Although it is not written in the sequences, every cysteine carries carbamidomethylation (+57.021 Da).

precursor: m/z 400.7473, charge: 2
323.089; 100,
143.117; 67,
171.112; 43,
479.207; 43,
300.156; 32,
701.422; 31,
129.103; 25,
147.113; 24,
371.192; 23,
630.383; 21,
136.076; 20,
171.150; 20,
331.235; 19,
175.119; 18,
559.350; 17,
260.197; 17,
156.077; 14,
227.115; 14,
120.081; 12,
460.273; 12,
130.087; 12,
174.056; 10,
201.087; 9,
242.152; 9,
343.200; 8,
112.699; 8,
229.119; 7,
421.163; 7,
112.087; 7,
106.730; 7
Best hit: VAAVEALK [confident]
Modifications: none; Chemical formula: C36H65N9O11; Precursor error: -0.4 ppm; Precursor neutral mass: 799.480 Da; Termini: one end was not made by the enzyme; Order not fixed by the main ion series: none
Ion assignments: y1 (147.11), y2 (260.20), y3 (331.24), y4 (460.27), y5 (559.35), y6 (630.38), y7 (701.42), b2 (171.11), b3 (242.15), y1-H2O (129.10), y1-NH3 (130.09), a2 (143.12), internal EA (201.09), internal VE (229.12), internal AVE (300.16), internal AAVE (371.19)

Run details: The study covers Vibrio anguillarum and Elsinorevirus NO16. Recorded for this sample: material: SDS-PAGE gel band (60 kDa) of purified phage preparation; extract: in-gel trypsin digestion. Digestion of the proteins employed trypsin. Peptides were fragmented with HCD and the spectra were recorded on Orbitrap Exploris 240.